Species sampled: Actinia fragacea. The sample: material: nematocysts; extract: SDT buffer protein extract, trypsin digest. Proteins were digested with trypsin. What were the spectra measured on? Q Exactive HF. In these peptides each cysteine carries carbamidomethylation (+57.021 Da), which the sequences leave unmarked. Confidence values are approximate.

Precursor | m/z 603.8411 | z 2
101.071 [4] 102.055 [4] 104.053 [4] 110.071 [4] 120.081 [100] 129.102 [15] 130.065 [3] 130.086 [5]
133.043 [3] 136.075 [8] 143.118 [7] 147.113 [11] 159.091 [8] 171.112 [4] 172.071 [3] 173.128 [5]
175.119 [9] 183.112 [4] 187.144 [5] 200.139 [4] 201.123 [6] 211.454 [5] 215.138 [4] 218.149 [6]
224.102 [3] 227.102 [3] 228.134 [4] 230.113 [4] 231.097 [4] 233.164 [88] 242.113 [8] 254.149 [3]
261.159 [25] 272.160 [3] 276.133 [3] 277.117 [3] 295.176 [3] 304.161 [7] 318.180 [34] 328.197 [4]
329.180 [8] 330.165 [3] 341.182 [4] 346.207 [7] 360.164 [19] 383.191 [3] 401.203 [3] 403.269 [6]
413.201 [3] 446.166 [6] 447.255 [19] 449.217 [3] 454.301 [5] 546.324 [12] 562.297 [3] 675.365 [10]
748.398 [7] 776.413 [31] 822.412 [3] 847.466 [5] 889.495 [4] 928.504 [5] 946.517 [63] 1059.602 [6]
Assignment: FLGLTEVTQAK
Assignment confidence: very strong
Lower-ranked matches: none found
PTMs: none
Molecular formula: C55H91N13O17
Calculated mass: 1205.6656 Da
Error: +1.7 ppm
Cleavages seen: 10 of 10
Source protein: PTB domain-containing engulfment adapter protein 1-like (LOC116295483, A0A6P8HV28)
Protein positions: 38-48
Measured neutral mass: 1205.668 Da
Order taken from the database: none
Explained peaks: 101.071 is immonium Q | 102.055 is immonium E | 120.081 is immonium F | 129.102 is y1-H2O | 130.086 is y1-NH3 | 143.118 is LG-CO internal | 147.113 is y1 | 171.112 is LG internal | 187.144 is LT-CO internal | 200.139 is y2-H2O | 201.123 is y2-NH3 | 215.138 is LT internal | 218.149 is y2 | 230.113 is TQ internal | 231.097 is TE internal | 233.164 is a2 | 254.149 is GLT-H2O internal | 261.159 is b2 | 272.160 is GLT internal | 318.180 is b3 | 328.197 is y3-H2O | 329.180 is y3-NH3 | 330.165 is TEV internal | 346.207 is y3 | 401.203 is GLTE internal | 447.255 is y4 | 546.324 is y5 | 675.365 is y6 | 776.413 is y7 | 889.495 is y8 | 928.504 is y9-H2O | 946.517 is y9 | 1059.602 is y10